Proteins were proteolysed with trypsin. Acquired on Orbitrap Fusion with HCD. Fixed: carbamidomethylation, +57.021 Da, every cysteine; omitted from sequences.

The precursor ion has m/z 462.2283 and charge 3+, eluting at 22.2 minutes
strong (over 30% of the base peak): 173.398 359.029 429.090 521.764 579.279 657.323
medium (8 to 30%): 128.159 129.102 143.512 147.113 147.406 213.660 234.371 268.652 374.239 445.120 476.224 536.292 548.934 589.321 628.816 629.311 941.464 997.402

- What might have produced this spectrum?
  AGVDTSDHEVNIK (secure, 99%)

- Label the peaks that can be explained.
  129.102 -> y1-H2O | 147.113 -> y1 | 374.239 -> y3 | 521.764 -> y9²⁺ | 579.279 -> y10²⁺ | 628.816 -> y11²⁺ | 657.323 -> y12²⁺ | 941.464 -> y8

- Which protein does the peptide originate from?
  NAD-specific glutamate dehydrogenase (gdhB, A0A0D8FYP6), residues 1140 to 1152.

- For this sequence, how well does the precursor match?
  The expected m/z is 462.2283, making the error 0.0 ppm.

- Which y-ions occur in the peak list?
  y1, y3, y8, y9, y10, y11 and y12.